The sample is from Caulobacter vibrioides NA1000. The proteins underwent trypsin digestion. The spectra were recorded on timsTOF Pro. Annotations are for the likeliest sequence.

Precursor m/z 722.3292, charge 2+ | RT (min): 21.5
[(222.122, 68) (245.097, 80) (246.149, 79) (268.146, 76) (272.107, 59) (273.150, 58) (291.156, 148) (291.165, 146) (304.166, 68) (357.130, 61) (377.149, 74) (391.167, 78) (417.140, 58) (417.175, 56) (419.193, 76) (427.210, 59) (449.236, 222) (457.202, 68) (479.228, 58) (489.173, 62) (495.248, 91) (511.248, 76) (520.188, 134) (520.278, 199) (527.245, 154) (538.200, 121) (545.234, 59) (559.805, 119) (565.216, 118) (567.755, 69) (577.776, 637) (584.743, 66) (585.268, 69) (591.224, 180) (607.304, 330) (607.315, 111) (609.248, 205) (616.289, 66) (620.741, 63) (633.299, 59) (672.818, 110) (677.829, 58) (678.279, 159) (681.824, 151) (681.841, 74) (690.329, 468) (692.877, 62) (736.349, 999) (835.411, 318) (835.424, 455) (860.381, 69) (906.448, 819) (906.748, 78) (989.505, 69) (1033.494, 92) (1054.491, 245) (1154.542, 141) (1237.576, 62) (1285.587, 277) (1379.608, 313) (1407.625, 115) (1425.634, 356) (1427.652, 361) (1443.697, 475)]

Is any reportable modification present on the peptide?
Yes, it bears oxidation on M5.

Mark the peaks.
mz,ion
272.107,b(3)-H2O
291.165,y(3)
391.167,b(4)
449.236,y(5)
495.248,y(11)-CH4SO 2+
520.188,b(5)-H2O
520.278,y(6)
527.245,y(11) 2+
538.200,b(5)
577.776,y(12) 2+
591.224,b(6)-H2O
607.304,y(7)
609.248,b(6)
690.329,precursor-CH4SO 2+
736.349,y(8)
835.411,y(9)
860.381,b(9)-CH4SO
906.448,y(10)
1154.542,y(12)
1285.587,y(13)

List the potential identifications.
GTMTM[+15.9949]AVESAGTSGK, 99%

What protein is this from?
ATP-binding protein Uup (uup, Q45978), residues 268 to 282.

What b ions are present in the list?
b4, b5 and b6.